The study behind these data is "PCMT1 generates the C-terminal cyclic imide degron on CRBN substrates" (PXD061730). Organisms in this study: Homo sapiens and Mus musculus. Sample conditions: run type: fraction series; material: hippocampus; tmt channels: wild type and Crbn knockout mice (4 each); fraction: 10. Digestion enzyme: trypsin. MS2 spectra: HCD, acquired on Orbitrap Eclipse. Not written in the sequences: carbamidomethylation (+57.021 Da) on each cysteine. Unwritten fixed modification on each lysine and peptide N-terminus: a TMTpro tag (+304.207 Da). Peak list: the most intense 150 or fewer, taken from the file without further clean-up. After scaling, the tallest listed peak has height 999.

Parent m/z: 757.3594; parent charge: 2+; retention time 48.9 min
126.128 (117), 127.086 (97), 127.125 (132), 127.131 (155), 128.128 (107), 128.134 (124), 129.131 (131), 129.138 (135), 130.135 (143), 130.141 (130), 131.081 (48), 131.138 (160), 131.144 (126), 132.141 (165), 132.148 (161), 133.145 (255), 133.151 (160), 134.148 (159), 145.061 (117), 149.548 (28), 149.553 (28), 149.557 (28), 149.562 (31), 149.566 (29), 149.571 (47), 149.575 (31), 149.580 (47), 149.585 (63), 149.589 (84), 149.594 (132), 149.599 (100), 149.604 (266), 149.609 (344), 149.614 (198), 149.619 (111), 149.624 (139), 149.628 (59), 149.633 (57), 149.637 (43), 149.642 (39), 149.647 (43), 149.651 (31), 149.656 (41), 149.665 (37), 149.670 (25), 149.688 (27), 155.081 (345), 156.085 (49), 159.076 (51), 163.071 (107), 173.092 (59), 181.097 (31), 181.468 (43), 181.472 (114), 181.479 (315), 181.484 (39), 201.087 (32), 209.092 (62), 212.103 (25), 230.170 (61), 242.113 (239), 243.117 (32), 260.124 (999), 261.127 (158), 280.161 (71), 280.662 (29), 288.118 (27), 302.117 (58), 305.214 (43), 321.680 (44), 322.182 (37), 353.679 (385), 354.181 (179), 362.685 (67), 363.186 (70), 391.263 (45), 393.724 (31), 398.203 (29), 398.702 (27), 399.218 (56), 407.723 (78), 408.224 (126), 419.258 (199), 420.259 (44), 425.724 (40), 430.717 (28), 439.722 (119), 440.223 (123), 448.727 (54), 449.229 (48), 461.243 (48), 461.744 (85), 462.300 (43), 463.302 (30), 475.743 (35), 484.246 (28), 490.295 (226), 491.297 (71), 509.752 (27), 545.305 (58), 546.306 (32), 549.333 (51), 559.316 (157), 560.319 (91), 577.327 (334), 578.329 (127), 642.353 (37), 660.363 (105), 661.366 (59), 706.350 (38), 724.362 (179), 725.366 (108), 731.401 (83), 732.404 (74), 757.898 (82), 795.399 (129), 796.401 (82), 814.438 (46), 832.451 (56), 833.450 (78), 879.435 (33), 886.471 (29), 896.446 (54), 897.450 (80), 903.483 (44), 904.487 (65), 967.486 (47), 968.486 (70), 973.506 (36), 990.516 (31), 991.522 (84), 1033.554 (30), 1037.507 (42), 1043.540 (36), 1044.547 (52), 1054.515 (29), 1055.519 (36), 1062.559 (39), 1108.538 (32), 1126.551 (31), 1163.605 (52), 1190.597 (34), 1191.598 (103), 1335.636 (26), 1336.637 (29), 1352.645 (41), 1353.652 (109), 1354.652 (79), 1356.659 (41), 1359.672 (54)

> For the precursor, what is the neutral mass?
Take the m/z, subtract 1.00728, multiply what remains by 2, and you get 1512.704 Da.

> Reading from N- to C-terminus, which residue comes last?
S, that is, serine.

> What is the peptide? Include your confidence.
NASM[+15.9949]ATASAEPGS 0.99

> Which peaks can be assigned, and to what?
m/z 163.071: y2
m/z 260.124: y3
m/z 419.258: b1
m/z 490.295: b2
m/z 577.327: b3
m/z 724.362: b4
m/z 795.399: b5
m/z 896.446: b6
m/z 967.486: b7
m/z 1054.515: b8
m/z 145.061: y2-H2O
m/z 242.113: y3-H2O
m/z 559.316: b3-H2O
m/z 660.363: b4-CH4SO
m/z 706.350: b4-H2O
m/z 731.401: b5-CH4SO
m/z 832.451: b6-CH4SO
m/z 903.483: b7-CH4SO
m/z 990.516: b8-CH4SO
m/z 1190.597: b10-CH4SO
m/z 391.263: a1
m/z 462.300: a2
m/z 549.333: a3
m/z 725.366: precursor-CH4SO^2
m/z 288.118: int SAE
m/z 305.214: cleaved tag
m/z 126.128: tag reporter
m/z 127.125: tag reporter
m/z 127.131: tag reporter
m/z 128.128: tag reporter
m/z 128.134: tag reporter
m/z 129.131: tag reporter
m/z 129.138: tag reporter
m/z 130.135: tag reporter
m/z 130.141: tag reporter
m/z 131.138: tag reporter
m/z 131.144: tag reporter
m/z 132.141: tag reporter
m/z 132.148: tag reporter
m/z 133.145: tag reporter
m/z 133.151: tag reporter
m/z 134.148: tag reporter
m/z 243.117: y3-H2O isotope
m/z 261.127: y3 isotope
m/z 420.259: b1 isotope
m/z 491.297: b2 isotope
m/z 560.319: b3-H2O isotope
m/z 578.329: b3 isotope
m/z 661.366: b4-CH4SO isotope
m/z 732.404: b5-CH4SO isotope
m/z 796.401: b5 isotope
m/z 1055.519: b8 isotope

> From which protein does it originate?
5'-deoxynucleotidase HDDC2 (Hddc2, Q3SXD3, Mus musculus), residues 187 to 199.

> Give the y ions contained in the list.
y2 and y3.

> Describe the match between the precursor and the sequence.
The m/z should be 757.3598 in theory, so the error is -0.5 ppm.

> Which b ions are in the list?
b1, b2, b3, b4, b5, b6, b7 and b8.